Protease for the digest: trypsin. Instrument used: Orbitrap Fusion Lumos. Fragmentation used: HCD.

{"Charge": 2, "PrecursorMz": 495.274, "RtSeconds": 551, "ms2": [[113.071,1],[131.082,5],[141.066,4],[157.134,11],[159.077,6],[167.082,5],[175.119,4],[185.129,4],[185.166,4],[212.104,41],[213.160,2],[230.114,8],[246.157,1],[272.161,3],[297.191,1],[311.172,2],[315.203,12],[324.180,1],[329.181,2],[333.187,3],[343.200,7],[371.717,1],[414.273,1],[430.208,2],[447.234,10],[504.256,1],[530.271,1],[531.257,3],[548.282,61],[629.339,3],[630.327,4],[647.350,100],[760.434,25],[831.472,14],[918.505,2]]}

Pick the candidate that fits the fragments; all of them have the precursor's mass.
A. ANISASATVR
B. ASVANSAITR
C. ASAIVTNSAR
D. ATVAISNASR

Chosen: C (ASAIVTNSAR). b and y ions matched to peaks: 2 for A, 5 for B, 13 for C and 8 for D.

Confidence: 0.99
Fragment matches:
ion	m/z
a2	131.082
b2-H2O	141.066
int AI-CO	157.134
b2	159.077
y1	175.119
int AI	185.129
int IV-CO	185.166
b3-H2O	212.104
int IV	213.160
b3	230.114
y2	246.157
int SAI	272.161
a4	315.203
y6^2	324.180
y3	333.187
b4	343.200
y7-H2O^2	371.717
y4-NH3	430.208
y4	447.234
y5-H2O	530.271
y5-NH3	531.257
y5	548.282
y6-H2O	629.339
y6-NH3	630.327
y6	647.350
y7	760.434
y8	831.472
y9	918.505